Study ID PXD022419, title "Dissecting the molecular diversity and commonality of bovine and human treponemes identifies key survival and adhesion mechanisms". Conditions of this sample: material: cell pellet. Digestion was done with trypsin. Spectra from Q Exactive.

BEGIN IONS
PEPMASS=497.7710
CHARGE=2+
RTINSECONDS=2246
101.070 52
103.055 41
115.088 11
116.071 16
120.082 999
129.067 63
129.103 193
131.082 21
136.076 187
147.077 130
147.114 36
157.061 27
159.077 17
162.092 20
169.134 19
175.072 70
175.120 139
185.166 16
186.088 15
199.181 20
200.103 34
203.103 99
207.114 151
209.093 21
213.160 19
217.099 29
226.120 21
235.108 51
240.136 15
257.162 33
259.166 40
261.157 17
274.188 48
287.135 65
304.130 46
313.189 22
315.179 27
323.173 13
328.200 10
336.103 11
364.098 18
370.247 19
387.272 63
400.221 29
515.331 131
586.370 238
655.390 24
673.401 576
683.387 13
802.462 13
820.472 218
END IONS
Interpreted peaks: {"y1": 175.12, "y2": 274.19, "y3": 387.27, "y4": 515.33, "y5": 586.37, "y6": 673.40, "y7": 820.47, "b2": 175.07, "y2-NH3": 257.16, "y3-NH3": 370.25, "y6-H2O": 655.39, "y6-H2O²⁺": 328.20, "y7-H2O": 802.46, "b2-H2O": 157.06, "b3-H2O": 304.13, "a2": 147.08, "int(SA-CO)": 131.08, "int(SA)": 159.08, "int(LV-CO)": 185.17, "int(AQ)": 200.10, "int(SF-CO)": 207.11, "int(LV)": 213.16, "int(SF-H2O)": 217.10, "int(SF)": 235.11, "int(SAQ)": 287.14, "int(AQL)": 313.19, "int(SAQL)": 400.22, "imm Q": 101.07, "imm F": 120.08}
Call: SSFSAQLVR (very strong, 99%)
Chemical formula: C43H71N13O14; Calculated monoisotopic mass: 993.5243 Da; Intensity explained: 78%; Bond coverage: 7 of 8; Protein: DNA topoisomerase 1 (topA, A0AAE6ISX4); Observed mass: 993.527 Da; Order taken from the database: none